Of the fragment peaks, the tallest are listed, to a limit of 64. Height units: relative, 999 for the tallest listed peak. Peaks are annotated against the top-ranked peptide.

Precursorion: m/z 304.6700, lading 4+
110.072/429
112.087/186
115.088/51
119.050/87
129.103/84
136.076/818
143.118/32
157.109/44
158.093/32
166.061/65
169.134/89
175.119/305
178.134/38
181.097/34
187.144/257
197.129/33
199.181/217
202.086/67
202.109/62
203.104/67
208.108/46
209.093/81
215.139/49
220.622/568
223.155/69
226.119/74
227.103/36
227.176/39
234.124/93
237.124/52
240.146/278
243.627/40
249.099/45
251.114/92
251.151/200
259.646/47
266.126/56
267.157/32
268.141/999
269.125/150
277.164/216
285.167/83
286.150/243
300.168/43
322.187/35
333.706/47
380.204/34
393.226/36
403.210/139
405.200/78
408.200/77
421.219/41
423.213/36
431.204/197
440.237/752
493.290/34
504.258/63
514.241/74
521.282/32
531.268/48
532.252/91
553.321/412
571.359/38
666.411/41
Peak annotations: {"175.119": "y1", "440.237": "y3", "220.622": "y3++", "553.321": "y4", "277.164": "y4++", "666.411": "y5", "333.706": "y5++", "286.150": "b2", "521.282": "b8++", "157.109": "y1-H2O", "158.093": "y1-NH3", "285.167": "y2-H2O", "423.213": "y3-NH3", "268.141": "b2-H2O", "269.125": "b2-NH3", "431.204": "b3-H2O", "532.252": "b4-H2O", "380.204": "b6-NH3++", "421.219": "a3", "300.168": "prec-H2O++++", "187.144": "internal-TI-CO", "197.129": "internal-TI-H2O", "199.181": "internal-IL-CO", "215.139": "internal-TI", "223.155": "internal-LH-CO", "227.176": "internal-IL", "251.151": "internal-LH", "266.126": "internal-HQ", "110.072": "immonium H", "112.087": "immonium R-NH3", "136.076": "immonium Y"}
ID: ERYTILHQR
Match confidence: 98%
Modifications: none; Elemental formula: C53H86N18O15; Calculated monoisotopic mass: 1214.6520 Da; Mass error: -0.9 ppm; Matched intensity: 75%; Species: Homo sapiens; Observed mass: 1214.651 Da

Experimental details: Sample organism: Homo sapiens. Enzymatic digestion was performed using trypsin. Fragmentation | HCD.